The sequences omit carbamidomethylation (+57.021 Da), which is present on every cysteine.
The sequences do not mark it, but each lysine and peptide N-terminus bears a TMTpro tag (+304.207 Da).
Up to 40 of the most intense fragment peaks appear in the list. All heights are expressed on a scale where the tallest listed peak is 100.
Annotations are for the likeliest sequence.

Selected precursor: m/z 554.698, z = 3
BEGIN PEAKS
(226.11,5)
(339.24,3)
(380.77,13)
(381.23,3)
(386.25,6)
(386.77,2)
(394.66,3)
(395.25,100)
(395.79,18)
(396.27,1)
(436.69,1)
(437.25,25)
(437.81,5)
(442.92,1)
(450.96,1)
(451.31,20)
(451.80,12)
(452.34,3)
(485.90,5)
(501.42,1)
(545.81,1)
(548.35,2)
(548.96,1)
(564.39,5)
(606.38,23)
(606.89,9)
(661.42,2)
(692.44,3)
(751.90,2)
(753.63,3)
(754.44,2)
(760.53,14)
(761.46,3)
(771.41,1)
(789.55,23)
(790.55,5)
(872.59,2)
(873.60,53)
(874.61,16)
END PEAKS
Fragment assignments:
m/z 226.11: y1++
m/z 380.77: b5++
m/z 395.25: y4++
m/z 437.25: b6++
m/z 451.31: y1+
m/z 451.80: y5++
m/z 485.90: b7++
m/z 548.35: b3+
m/z 564.39: y2+
m/z 606.38: b9++
m/z 661.42: b4+
m/z 692.44: y3+
m/z 760.53: b5+
m/z 761.46: b5+ iso1
m/z 789.55: y4+
m/z 790.55: y4+ iso1
m/z 873.60: b6+
m/z 874.61: b6+ iso1
Proposed sequence: ATALVLPQLK [very strong, 99%]
Mods: only the fixed ones; Chemical formula: C65[13C]14H138N14[15N]4O19; Calculated monoisotopic mass: 1661.0737 Da; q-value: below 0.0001; Stretches of unproven order: A1-A3

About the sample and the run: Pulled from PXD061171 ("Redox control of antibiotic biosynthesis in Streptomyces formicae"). Taxonomy: Streptomyces formicae. Sample conditions: material: whole-cell biomass; medium: SFM agar; time: 5 days growth. Proteolysis was carried out with trypsin. The instrument was Orbitrap Eclipse, and the fragmentation method was CID. Low-resolution MS/MS; allow 0.5 m/z on fragment masses.